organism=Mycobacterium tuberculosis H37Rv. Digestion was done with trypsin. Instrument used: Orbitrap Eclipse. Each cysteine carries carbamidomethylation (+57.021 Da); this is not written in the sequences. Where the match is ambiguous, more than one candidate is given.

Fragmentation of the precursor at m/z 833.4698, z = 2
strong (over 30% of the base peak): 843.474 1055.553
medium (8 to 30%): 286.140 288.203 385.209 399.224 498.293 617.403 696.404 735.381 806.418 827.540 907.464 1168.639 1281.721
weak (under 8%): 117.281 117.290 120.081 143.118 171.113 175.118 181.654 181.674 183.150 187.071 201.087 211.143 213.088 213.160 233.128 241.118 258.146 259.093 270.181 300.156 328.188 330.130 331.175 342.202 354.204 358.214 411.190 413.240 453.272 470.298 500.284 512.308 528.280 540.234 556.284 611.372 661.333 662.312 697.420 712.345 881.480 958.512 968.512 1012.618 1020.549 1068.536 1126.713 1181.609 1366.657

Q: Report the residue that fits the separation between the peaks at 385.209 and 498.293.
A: The residue matching the gap of 113.084 is leucine or isoleucine (L/I), residue mass 113.084.

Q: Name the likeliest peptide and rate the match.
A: DAVVLLPDFPVPDLR (0.90)

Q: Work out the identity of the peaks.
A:
120.081: imm(F)
143.118: int AV-CO
171.113: int AV
175.118: y1
183.150: int LP-CO
187.071: b2
211.143: int LP
213.088: int PD
213.160: int VL
258.146: a3
270.181: int AVV
286.140: b3
288.203: y2
385.209: b4
470.298: a5
498.293: b5
500.284: y4
528.280: y9^2
611.372: b6
696.404: y6
843.474: y7
1055.553: y9
1168.639: y10
1281.721: y11